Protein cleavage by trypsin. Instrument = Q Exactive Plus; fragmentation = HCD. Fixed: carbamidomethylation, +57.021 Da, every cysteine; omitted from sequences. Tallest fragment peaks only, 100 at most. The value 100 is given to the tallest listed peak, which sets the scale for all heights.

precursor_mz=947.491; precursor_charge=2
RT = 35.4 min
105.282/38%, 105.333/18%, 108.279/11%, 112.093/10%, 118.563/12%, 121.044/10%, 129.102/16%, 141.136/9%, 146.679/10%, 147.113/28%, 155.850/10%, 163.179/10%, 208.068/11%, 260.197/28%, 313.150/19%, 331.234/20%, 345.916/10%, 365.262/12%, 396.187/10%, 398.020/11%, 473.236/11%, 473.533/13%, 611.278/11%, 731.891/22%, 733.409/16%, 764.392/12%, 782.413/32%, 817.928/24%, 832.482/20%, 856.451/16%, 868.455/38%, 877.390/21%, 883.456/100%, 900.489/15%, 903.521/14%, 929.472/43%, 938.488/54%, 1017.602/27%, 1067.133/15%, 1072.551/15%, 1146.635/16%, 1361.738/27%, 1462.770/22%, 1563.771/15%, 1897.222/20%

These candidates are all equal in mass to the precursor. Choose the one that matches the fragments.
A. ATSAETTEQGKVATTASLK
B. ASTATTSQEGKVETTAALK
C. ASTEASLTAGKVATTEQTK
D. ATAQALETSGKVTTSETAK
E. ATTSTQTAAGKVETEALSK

The answer is B. Match counts for b and y ions: 4 for A, 14 for B, 3 for C, 1 for D and 1 for E.

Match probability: 0.99
Matched peaks:
y1-H2O	129.102
y1	147.113
y2	260.197
b4-H2O	313.150
y3	331.234
y14++	731.891
y7	733.409
y15++	782.413
y16++	817.928
y8	832.482
y17++	868.455
b9	877.390
parent-H2O++	938.488
y10	1017.602
y11	1146.635
y13	1361.738
y14	1462.770